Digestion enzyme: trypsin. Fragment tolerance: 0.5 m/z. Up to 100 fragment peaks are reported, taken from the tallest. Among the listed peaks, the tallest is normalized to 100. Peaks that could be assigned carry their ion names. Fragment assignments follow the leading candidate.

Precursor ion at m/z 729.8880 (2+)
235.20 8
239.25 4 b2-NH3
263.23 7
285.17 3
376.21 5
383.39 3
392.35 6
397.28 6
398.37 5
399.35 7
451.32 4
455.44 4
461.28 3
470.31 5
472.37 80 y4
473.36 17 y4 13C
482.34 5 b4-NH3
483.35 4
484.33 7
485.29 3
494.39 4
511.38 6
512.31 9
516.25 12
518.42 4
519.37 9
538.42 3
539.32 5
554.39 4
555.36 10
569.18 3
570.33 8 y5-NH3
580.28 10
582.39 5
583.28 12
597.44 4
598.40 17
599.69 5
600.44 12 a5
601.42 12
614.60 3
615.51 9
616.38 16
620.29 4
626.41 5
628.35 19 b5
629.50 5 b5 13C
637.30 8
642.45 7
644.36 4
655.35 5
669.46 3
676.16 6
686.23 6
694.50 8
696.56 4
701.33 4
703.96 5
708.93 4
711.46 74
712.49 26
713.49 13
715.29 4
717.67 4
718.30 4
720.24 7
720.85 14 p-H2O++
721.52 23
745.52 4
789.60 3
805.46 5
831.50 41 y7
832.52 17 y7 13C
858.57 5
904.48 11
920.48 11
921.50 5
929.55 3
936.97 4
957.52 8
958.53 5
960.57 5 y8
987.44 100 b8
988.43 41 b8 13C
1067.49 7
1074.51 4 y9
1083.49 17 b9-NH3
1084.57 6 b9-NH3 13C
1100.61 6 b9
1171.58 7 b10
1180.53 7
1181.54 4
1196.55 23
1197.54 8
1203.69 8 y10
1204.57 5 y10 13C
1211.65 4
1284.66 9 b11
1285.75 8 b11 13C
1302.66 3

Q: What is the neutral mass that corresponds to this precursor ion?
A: M = (m/z − 1.00728) × 2 = 1457.761 Da.

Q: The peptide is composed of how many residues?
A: Number of residues: 12.

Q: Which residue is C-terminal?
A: It is arginine (R).

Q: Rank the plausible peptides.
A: VRENEPFDIALR (prob. 0.99)

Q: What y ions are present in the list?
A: y4, y7, y8, y9 and y10.